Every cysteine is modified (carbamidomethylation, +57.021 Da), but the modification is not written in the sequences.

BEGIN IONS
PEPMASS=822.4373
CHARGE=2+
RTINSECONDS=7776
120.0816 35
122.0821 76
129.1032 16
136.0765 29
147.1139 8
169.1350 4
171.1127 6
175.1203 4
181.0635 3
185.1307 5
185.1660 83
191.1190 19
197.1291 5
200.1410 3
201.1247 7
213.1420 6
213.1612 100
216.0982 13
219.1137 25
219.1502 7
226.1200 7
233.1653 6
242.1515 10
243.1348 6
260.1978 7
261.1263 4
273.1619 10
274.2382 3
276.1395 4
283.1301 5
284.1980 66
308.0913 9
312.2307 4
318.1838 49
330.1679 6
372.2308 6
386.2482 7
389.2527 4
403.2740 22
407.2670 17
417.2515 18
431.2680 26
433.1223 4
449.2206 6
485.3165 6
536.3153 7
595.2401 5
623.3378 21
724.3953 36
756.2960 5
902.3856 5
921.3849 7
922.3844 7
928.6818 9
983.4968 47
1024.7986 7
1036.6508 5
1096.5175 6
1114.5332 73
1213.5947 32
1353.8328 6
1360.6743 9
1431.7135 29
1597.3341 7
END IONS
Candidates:
  IVAFVMCVTSEFLK [99%]
Formula: C76H122N16O20S2
Calculated monoisotopic mass: 1642.8463 Da
Bond coverage: 11 of 13
Source protein: Secreted salivary gland peptide, putative (8027382, B7PBF4)
Precursor neutral mass: 1642.860 Da
Peak assignments:
120.0816 → F immonium
129.1032 → y1-18
147.1139 → y1
171.1127 → int(VA)
185.1660 → a2
191.1190 → int(AF-28)
201.1247 → int(VT)
213.1612 → b2
219.1137 → int(AF)
260.1978 → y2
284.1980 → b3
318.1838 → int(VAF)
403.2740 → a4
407.2670 → y3
417.2515 → int(VAFV)
431.2680 → b4
536.3153 → y4
623.3378 → y5
724.3953 → y6
983.4968 → y8
1096.5175 → y9-18
1114.5332 → y9
1213.5947 → y10
1360.6743 → y11
1431.7135 → y12

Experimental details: The study's record names Ixodes scapularis and Oryctolagus cuniculus. The study identifies proteins forming the inner core layer of Ixodes scapularis attachment cement, aiming to find targets whose disruption would prevent tick feeding. Cement was isolated by laser-capture microdissection from cryosections of rabbit skin biopsies at sites where adult female ticks had been attached for 6 h or 24 h, and proteins were identified by LC-MS/MS, with unfed tick mouthparts used for comparison. Conditions of this sample: extract: urea protein extract, trypsin digest. For digestion, trypsin was used. The experiment used Q Exactive HF as its mass spectrometer.